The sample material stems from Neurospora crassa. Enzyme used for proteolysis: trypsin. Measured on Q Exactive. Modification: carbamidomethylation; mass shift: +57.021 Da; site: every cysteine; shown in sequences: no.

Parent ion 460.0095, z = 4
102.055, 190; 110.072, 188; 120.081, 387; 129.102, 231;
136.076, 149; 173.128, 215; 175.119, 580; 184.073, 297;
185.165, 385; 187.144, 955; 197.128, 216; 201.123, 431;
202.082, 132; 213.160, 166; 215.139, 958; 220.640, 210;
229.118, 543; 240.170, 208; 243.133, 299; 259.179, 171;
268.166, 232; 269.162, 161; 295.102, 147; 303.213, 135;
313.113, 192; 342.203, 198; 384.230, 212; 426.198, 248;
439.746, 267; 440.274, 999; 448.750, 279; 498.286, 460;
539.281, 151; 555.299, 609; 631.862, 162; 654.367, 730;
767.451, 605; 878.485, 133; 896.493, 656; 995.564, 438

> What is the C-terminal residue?
Arginine [R].

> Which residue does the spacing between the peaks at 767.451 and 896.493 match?
Measured gap 129.042 versus residue mass 129.043: a match to glutamate (E).

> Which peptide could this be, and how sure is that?
LEGGSLATIVEIVDHKR
Estimated confidence: almost certain

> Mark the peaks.
ion	m/z
y1	175.119
y2	303.213
y3	440.274
y3^2+	220.640
y4	555.299
y5	654.367
y6	767.451
y6^2+	384.230
y7	896.493
y7^2+	448.750
y8	995.564
y8^2+	498.286
b2	243.133
y7-H2O	878.485
y7-H2O^2+	439.746
y11-H2O^2+	631.862
b5-H2O	426.198
b6-H2O	539.281
a2	215.139
int(SL-CO)	173.128
int(GGS-H2O)	184.073
int(IV-CO)	185.165
int(SL)	201.123
int(GGS)	202.082
int(IV)	213.160
int(VE)	229.118
int(IVE)	342.203
E immonium	102.055
H immonium	110.072

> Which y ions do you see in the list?
y1, y2, y3, y4, y5, y6, y7 and y8.

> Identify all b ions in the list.
b2.

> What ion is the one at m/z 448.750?
Peak m/z 448.750 -> y7^2+: the last 7 residues (EIVDHKR), charge 2+.